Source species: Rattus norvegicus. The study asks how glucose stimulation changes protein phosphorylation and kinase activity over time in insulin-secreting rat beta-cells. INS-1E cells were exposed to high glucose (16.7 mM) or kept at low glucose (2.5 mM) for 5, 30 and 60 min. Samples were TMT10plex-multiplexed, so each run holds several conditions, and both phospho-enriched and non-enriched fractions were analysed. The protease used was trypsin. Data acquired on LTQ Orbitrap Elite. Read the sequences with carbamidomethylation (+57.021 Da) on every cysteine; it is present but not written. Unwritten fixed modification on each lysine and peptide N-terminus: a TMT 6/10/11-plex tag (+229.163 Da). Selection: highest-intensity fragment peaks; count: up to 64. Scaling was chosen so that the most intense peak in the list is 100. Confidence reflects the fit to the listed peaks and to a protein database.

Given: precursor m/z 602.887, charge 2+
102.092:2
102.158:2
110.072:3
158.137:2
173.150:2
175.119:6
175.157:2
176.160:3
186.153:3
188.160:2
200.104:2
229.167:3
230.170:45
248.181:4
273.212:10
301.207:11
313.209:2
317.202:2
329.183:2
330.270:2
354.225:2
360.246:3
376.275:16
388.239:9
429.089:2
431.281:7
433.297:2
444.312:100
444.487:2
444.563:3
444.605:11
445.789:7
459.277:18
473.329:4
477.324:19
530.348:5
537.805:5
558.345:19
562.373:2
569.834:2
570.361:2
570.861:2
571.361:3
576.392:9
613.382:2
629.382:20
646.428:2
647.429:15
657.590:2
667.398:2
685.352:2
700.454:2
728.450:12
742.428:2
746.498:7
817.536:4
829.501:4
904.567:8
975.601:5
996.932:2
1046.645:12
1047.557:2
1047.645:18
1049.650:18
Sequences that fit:
  ASAVAVTK, probability 0.99
PTMs: only the fixed ones
Chemical formula: C48[13C]8H99N11[15N]2O15
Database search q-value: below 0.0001
Neutral mass: 1203.759 Da
Peaks accounted for: {"376.28": "y1", "477.32": "y2", "576.39": "y3", "647.43": "y4", "746.50": "y5", "817.54": "y6", "904.57": "y7", "301.21": "b1", "388.24": "b2", "459.28": "b3", "558.35": "b4", "629.38": "b5", "728.45": "b6", "829.50": "b7", "273.21": "a1", "360.25": "a2", "431.28": "a3", "530.35": "a4", "700.45": "a6", "329.18": "int SAVA", "230.17": "whole tag"}